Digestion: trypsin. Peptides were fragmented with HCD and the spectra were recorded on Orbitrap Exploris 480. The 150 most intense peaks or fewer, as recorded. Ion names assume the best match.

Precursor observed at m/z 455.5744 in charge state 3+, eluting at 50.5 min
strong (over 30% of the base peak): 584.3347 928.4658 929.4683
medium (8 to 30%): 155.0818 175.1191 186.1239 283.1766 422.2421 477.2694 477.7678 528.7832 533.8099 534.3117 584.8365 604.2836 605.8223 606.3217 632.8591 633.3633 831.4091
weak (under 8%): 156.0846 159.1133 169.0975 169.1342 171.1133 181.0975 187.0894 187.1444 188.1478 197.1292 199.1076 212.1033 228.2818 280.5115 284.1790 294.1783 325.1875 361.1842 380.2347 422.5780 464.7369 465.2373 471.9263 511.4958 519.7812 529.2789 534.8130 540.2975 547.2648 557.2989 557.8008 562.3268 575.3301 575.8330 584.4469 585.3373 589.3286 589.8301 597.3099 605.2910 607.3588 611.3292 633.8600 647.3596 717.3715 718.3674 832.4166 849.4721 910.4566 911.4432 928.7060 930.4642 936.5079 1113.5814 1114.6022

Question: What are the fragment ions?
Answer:
- y1, 175.12
- y3, 361.18
- y3^2+, 181.10
- y4, 547.26
- y5, 604.28
- y6, 717.37
- y7, 831.41
- y8, 928.47
- y8^2+, 464.74
- y9^2+, 528.78
- y10, 1113.58
- y10^2+, 557.30
- y11^2+, 605.82
- b2, 155.08
- y8-H2O, 910.46
- y8-NH3, 911.44
- y9-H2O^2+, 519.78
- y11-NH3^2+, 597.31
- internal-LG, 171.11
- internal-GK, 186.12
- internal-PN, 212.10
- internal-PGK, 283.18
- internal-PNL, 325.19
- internal-PGKPNL, 607.36
- b2 M+1, 156.08
- internal-PGK M+1, 284.18
- y8^2+ M+1, 465.24
- y10^2+ M+1, 557.80
- y5 M+1, 605.29
- y11^2+ M+1, 606.32
- y7 M+1, 832.42
- y8 M+1, 929.47
- y8 M+2, 930.46

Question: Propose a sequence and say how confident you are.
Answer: GPPGKPNLGWGER, probability 99%

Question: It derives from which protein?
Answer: GH18 domain-containing protein (100141460, A0A8R2LVZ8), residues 59 to 71; it is shared, with other genes numbering 1.

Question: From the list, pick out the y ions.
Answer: y1, y3, y4, y5, y6, y7, y8, y9, y10 and y11.

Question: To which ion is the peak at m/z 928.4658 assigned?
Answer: The identity of the m/z 928.4658 peak is y8: the last 8 residues (PNLGWGER), charge 1+.

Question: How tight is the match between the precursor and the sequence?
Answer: Theoretical m/z 455.5738; mass error +1.2 ppm.